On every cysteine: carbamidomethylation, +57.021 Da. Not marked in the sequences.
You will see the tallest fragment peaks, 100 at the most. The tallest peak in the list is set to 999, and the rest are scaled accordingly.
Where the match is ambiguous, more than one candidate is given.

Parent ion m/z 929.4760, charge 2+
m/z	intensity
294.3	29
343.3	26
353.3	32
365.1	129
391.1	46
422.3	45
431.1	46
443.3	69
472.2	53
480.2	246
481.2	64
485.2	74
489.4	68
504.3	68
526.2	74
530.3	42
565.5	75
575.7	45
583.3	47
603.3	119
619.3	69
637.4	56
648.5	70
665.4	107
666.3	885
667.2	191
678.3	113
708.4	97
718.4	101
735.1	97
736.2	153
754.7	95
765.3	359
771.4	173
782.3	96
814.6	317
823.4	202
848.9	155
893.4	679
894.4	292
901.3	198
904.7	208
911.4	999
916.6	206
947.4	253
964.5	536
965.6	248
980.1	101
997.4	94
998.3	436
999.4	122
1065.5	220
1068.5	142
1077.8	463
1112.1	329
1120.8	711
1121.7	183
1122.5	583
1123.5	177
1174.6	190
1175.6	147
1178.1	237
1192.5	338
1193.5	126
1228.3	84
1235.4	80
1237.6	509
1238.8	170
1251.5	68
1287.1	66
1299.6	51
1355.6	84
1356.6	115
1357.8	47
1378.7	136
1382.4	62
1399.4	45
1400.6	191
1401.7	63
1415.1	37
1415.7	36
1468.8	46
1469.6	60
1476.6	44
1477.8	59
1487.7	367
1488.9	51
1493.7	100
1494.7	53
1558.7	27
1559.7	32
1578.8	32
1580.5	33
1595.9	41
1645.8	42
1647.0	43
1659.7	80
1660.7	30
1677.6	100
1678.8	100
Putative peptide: LVSASYDGTAQVWDALR[Label:13C(6)] (confidence 0.99)
Modified residues: a heavy SILAC label on R17; Elemental formula: C76[13C]6H126N22O27; Calculated monoisotopic mass: 1856.9364 Da; Mass error: +0.6 ppm; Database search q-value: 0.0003; Protein match: Gem-associated protein 5 (GEMIN5, Q8TEQ6)
Fragment ions:
666.3  y(5)
893.4  y(7)
1122.5  y(10)
964.5  y(8)
1237.6  y(11)
1487.7  y(13)
765.3  y(6)
1192.5  b(12)
894.4  b(9)
947.4  b(10)-H2O
965.6  y(8) 13C
480.2  y(4)
1065.5  y(9)
823.4  y(15)++
667.2  y(5) 13C
1400.6  y(12)
1174.6  b(12)-H2O
1123.5  y(10) 13C
1238.8  y(11) 13C
736.2  b(7)
1175.6  b(12)-H2O 13C
1378.7  b(13)
365.1  y(3)
1193.5  b(12) 13C
603.3  b(6)-H2O
1493.7  b(14)
1678.8  b(16) 13C
1677.6  b(16)
708.4  a(7)
1659.7  b(16)-H2O
619.3  y(11)++
481.2  y(4) 13C
1401.7  y(12) 13C
1469.6  y(13)-H2O
1494.7  b(14) 13C
1488.9  y(13) 13C
1476.6  b(14)-NH3
1647.0  y(15) 13C
1645.8  y(15)
353.3  b(4)-H2O
1559.7  y(14) 13C
294.3  y(2)
1558.7  y(14)
343.3  a(4)

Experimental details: The sample derives from Homo sapiens. Sample details: strain: Flp-In T-REx 293; material: cells; time: 3 h induction. Proteins were subjected to digestion with trypsin. Note that the instrument was LTQ Orbitrap Elite. Expect fragment mass errors of up to 0.5 m/z.